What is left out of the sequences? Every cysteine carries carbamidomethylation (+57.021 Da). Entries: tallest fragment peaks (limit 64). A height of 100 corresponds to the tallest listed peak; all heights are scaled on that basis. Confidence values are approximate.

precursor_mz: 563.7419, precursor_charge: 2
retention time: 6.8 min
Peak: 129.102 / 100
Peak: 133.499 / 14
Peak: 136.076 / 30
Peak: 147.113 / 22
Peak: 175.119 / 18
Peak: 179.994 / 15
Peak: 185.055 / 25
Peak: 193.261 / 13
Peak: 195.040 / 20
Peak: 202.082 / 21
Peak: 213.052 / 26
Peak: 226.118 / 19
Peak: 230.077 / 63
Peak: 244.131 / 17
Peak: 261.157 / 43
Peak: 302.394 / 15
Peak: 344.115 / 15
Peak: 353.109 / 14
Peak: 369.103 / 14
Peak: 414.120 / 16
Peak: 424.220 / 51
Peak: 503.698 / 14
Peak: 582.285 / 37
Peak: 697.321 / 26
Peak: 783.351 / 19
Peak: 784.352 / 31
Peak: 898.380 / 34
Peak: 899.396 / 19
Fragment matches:
147.113: y1 +K
261.157: y2 +N
424.220: y3 +Y
582.285: y5 +GT
783.351: y7 +SN
230.077: b2 +DN
344.115: b3 +N
129.102: y1-H2O
244.131: y2-NH3
213.052: b2-NH3
414.120: b4-NH3
202.082: a2
136.076: Y immonium
Best candidate: DNNSNGTYNK, 0.99
Modified residues: none
Molecular formula: C44H67N15O20
Calculated monoisotopic mass: 1125.4687 Da
Mass error: +0.5 ppm
Matched intensity: 61%
Bond coverage: 6 of 9
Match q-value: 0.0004
Precursor neutral mass: 1125.469 Da
Residues whose order the peaks leave open: D1-N2, S4-N5, G6-T7

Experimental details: The sample was digested using trypsin. Setup: Orbitrap Exploris 240, HCD.